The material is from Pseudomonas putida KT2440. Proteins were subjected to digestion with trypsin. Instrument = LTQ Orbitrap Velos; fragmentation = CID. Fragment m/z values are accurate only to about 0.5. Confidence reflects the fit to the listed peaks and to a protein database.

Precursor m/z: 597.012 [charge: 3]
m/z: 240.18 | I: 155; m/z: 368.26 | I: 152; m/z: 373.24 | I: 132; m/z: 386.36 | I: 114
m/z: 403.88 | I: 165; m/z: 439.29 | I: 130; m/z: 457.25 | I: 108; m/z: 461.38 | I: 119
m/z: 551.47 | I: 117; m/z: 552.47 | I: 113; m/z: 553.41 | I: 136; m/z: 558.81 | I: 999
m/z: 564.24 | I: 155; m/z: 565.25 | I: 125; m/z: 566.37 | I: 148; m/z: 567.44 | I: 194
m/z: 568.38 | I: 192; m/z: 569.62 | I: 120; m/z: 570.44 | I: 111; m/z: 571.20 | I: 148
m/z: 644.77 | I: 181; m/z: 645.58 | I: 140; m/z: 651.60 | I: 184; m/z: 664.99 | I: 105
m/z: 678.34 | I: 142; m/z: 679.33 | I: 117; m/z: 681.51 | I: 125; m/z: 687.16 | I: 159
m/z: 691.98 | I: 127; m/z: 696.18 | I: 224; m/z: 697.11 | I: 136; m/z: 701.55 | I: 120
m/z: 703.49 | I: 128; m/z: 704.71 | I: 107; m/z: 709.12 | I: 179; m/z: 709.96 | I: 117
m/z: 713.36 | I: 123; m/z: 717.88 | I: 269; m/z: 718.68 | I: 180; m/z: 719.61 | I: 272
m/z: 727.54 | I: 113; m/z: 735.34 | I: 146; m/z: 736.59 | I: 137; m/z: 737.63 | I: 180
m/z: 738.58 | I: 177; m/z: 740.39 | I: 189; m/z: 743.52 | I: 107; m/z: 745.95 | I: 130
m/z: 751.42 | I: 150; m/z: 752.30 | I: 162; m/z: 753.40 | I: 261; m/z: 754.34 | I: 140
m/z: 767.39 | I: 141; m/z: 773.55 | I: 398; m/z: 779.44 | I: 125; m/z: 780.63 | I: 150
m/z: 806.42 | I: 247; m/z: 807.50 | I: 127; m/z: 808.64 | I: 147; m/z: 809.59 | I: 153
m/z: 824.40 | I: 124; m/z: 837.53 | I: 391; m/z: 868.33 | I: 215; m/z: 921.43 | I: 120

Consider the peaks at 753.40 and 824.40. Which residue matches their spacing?
Observed 71.00, residue mass 71.04, matched to alanine (A).

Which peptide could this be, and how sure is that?
TAAEKPAAKPAAKPAAAKP (high)

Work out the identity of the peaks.
373.24 -> b4 | 386.36 -> y4 | 457.25 -> y5 | 461.38 -> y10^2 | 558.81 -> b18^3 | 644.77 -> y14^2 | 709.12 -> y15^2 | 740.39 -> b8 | 753.40 -> y8 | 754.34 -> y8 13C | 773.55 -> y16^2 or b17^2 | 824.40 -> y9 | 837.53 -> b18^2 | 868.33 -> b9 | 921.43 -> y10

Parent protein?
Polyhydroxyalkanoate granule-associated protein GA2 (PP_5007, Q88D21), residues 187 to 205.

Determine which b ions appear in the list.
b4, b8, b9 and b18.